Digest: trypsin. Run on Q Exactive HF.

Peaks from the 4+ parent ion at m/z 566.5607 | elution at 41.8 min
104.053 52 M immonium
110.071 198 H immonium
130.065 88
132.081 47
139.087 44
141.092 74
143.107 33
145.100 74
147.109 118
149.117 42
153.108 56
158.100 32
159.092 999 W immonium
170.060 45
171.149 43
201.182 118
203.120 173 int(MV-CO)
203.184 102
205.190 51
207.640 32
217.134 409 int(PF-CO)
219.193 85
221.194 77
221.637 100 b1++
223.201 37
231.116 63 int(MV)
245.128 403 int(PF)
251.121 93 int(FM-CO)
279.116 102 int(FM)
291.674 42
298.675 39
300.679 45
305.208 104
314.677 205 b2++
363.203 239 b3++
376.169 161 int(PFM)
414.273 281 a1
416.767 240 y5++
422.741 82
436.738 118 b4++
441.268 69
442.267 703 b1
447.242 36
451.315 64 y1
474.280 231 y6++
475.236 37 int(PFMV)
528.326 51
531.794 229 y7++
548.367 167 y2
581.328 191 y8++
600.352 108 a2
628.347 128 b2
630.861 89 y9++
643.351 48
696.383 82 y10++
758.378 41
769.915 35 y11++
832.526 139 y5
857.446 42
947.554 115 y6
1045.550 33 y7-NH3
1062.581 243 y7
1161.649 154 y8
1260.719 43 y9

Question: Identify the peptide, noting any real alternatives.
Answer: [+304.2054]-HWPFMVVN[+0.9840]DAGRPK[+304.2054] (very high, 99%)